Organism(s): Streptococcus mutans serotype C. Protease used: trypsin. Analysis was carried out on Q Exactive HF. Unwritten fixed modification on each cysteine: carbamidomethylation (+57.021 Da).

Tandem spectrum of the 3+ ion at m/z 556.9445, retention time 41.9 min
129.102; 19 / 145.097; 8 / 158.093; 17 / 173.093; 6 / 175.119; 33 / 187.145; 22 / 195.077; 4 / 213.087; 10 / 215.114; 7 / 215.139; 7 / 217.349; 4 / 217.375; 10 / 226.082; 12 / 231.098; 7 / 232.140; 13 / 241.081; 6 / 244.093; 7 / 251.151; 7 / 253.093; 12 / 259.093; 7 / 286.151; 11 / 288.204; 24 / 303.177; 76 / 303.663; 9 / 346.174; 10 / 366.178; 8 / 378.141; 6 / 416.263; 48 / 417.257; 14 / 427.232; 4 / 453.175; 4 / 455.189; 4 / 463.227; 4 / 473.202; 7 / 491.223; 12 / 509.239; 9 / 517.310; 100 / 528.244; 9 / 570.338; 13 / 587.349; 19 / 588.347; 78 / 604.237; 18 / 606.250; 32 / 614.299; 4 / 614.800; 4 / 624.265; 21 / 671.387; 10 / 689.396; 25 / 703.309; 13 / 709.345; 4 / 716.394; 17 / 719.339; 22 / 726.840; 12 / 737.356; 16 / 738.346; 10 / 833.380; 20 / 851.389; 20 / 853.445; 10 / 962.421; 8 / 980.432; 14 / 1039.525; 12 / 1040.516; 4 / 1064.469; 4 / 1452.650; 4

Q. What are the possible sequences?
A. EELHDINETATIAGR
Assignment confidence: 0.99

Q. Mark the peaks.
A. internal TA-CO (145.097), y1-NH3 (158.093), internal TA (173.093), y1 (175.119), internal TI-CO (187.145), y2-NH3 (215.114), internal TI (215.139), internal NE-H2O (226.082), a2 (231.098), y2 (232.140), b2-H2O (241.081), internal NE (244.093), internal LH (251.151), internal HD (253.093), b2 (259.093), y3-NH3 (286.151), y3 (303.177), internal LHD (366.178), y4 (416.263), b4-H2O (491.223), b4 (509.239), y5 (517.310), y6-H2O (570.338), y6 (588.347), b5-H2O (606.250), b5 (624.265), y7-H2O (671.387), y7 (689.396), b7-H2O (833.380), b7 (851.389), b8-H2O (962.421), b8 (980.432)

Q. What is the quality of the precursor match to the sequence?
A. Computed m/z 556.9444, giving +0.1 ppm error.

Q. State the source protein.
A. Lysine--tRNA ligase (lysS, Q8DUW8), residues 54 to 68.

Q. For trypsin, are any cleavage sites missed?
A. No, none.